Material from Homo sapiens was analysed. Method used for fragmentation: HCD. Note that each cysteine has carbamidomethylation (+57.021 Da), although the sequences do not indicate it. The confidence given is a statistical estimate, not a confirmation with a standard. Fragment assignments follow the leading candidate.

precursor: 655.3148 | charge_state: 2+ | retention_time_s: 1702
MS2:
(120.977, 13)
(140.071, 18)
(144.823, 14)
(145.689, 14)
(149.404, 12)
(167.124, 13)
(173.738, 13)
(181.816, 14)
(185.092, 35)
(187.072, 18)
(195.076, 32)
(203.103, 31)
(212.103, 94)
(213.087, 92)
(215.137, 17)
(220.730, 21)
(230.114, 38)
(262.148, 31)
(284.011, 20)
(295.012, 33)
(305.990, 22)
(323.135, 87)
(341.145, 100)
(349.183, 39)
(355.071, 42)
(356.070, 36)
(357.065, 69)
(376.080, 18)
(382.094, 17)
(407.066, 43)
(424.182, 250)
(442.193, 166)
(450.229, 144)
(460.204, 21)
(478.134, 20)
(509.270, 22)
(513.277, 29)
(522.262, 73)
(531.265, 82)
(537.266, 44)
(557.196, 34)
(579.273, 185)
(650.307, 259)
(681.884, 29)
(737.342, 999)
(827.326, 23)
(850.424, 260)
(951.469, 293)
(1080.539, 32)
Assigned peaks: 262.148: y2, 349.183: y3, 450.229: y4, 579.273: y5, 650.307: y6, 737.342: y7, 850.424: y8, 951.469: y9, 460.204: b4, 531.265: y10-H2O²⁺, 213.087: b2-H2O, 341.145: b3-H2O, 442.193: b4-H2O, 203.103: a2, 212.103: TQ-H2O internal, 215.137: TL internal, 230.114: TQ internal
Possible sequences:
#1 ETQTLSAETSSR - 0.99
Modifications: none | Elemental formula: C51H88N16O24 | Monoisotopic mass: 1308.6157 Da | Precursor mass error: -0.5 ppm | Backbone bonds with an ion: 8 of 11 | Source protein: Mucin-20 (MUC20, Q8N307) | Protein positions: 56-67 | Organism: Homo sapiens | Order not fixed by the main ion series: E1-Q3, S11-R12